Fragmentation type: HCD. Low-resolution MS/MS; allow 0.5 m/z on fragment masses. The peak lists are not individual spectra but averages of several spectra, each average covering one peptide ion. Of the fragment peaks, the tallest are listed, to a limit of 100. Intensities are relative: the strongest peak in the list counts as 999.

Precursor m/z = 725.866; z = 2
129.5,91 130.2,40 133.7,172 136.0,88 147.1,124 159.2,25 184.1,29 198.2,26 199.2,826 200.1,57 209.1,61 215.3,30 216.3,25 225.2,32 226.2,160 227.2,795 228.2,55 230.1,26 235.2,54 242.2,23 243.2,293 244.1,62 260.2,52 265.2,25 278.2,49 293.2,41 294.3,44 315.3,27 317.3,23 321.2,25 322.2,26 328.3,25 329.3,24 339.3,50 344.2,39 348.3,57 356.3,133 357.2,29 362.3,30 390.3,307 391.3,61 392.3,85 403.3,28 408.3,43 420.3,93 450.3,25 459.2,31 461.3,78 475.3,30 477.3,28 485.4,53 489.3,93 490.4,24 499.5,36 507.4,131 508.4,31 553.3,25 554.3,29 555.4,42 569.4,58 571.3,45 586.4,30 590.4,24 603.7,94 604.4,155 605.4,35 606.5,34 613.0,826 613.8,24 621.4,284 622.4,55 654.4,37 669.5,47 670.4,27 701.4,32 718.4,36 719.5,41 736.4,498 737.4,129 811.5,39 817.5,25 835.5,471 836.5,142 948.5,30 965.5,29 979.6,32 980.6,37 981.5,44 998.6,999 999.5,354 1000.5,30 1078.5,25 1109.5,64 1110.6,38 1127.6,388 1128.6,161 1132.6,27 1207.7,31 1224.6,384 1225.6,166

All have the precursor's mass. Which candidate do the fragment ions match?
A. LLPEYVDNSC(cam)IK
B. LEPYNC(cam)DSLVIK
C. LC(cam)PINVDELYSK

Result: A, LLPEYVDNSC(cam)IK. Matches among the b and y ions: 14 for A, 7 for B and 2 for C.

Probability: 0.99
What each peak is:
mz,ion
998.6,y8
199.2,a2
613.0,y10^2+
227.2,b2
736.4,y6
835.5,y7
1127.6,y9
1224.6,y10
999.5,y8 M+1
243.2,y2-NH3
621.4,y5
1225.6,y10 M+1
1128.6,y9 M+1
604.4,y5-NH3
836.5,y7 M+1
507.4,y4
737.4,y6 M+1
147.1,y1
420.3,y3
489.3,y4-H2O
136.0,Imm-Y
1109.5,y9-H2O
622.4,y5 M+1
260.2,y2
981.5,y8-NH3
130.2,y1-NH3
980.6,y8-H2O
718.4,y6-H2O
605.4,y5-NH3 M+1
1207.7,y10-NH3
508.4,y4 M+1
403.3,y3-NH3
817.5,y7-H2O